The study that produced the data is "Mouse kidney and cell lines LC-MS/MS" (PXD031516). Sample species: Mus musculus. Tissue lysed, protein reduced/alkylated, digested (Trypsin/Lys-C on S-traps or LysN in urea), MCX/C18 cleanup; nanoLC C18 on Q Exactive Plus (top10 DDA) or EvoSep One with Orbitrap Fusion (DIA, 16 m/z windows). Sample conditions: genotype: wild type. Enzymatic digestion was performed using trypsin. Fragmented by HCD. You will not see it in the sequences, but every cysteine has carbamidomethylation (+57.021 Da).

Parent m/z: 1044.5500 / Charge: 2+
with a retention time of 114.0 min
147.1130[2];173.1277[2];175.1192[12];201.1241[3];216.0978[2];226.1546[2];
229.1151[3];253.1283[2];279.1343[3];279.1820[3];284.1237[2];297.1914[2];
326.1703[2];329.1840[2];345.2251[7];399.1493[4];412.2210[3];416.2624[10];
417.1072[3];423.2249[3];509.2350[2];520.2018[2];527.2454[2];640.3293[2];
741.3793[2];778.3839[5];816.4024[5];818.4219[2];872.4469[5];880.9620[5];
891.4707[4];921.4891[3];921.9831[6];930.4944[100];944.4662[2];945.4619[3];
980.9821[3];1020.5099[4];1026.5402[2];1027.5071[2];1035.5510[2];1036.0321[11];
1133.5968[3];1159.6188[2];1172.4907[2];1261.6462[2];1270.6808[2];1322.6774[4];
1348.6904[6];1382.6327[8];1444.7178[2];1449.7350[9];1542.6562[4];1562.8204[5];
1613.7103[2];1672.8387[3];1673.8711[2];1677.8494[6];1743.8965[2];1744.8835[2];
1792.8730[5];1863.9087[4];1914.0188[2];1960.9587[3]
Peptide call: IDVPANRYDLLCLEGLAR (prob. 0.90)
Modifications: only the fixed ones
Elemental formula: C91H150N26O28S
Intensity explained: 53%
Bond coverage: 8 of 17
Protein: Phenylalanine--tRNA ligase beta subunit (Farsb, Q9WUA2)
Location: 65-82
Precursor neutral mass: 2087.085 Da
Fragment ions:
147.1130[2] (unknown);173.1277[2] (unknown);175.1192[12] (y1);201.1241[3] (a2);216.0978[2] (unknown);226.1546[2] (unknown);
229.1151[3] (unknown);253.1283[2] (unknown);279.1343[3] (unknown);279.1820[3] (unknown);284.1237[2] (unknown);297.1914[2] (unknown);
326.1703[2] (unknown);329.1840[2] (unknown);345.2251[7] (unknown);399.1493[4] (unknown);412.2210[3] (unknown);416.2624[10] (y4);
417.1072[3] (unknown);423.2249[3] (unknown);509.2350[2] (unknown);520.2018[2] (unknown);527.2454[2] (unknown);640.3293[2] (unknown);
741.3793[2] (unknown);778.3839[5] (unknown);816.4024[5] (unknown);818.4219[2] (y7);872.4469[5] (y15-17(2+));880.9620[5] (y15(2+));
891.4707[4] (unknown);921.4891[3] (y16-18(2+));921.9831[6] (b16(2+));930.4944[100] (y16(2+));944.4662[2] (unknown);945.4619[3] (unknown);
980.9821[3] (unknown);1020.5099[4] (unknown);1026.5402[2] (unknown);1027.5071[2] (unknown);1035.5510[2] (precursor-18(2+));1036.0321[11] (precursor-17(2+));
1133.5968[3] (unknown);1159.6188[2] (y10);1172.4907[2] (unknown);1261.6462[2] (unknown);1270.6808[2] (b11);1322.6774[4] (y11);
1348.6904[6] (unknown);1382.6327[8] (unknown);1444.7178[2] (unknown);1449.7350[9] (unknown);1542.6562[4] (unknown);1562.8204[5] (unknown);
1613.7103[2] (unknown);1672.8387[3] (b14);1673.8711[2] (unknown);1677.8494[6] (unknown);1743.8965[2] (y15-17);1744.8835[2] (unknown);
1792.8730[5] (unknown);1863.9087[4] (unknown);1914.0188[2] (unknown);1960.9587[3] (unknown)
Apparently also in the isolation window: KPANDITSQLEINFGDLGR, 2+, precursor 1044.54. Ions: 226.15 is b2; 297.19 is b3; 345.23 is y3; 778.38 is y7; 891.47 is y8; 1020.51 is y9; 1133.60 is y10; 1348.69 is y12; 1449.74 is y13; 1562.82 is y14; 1677.85 is y15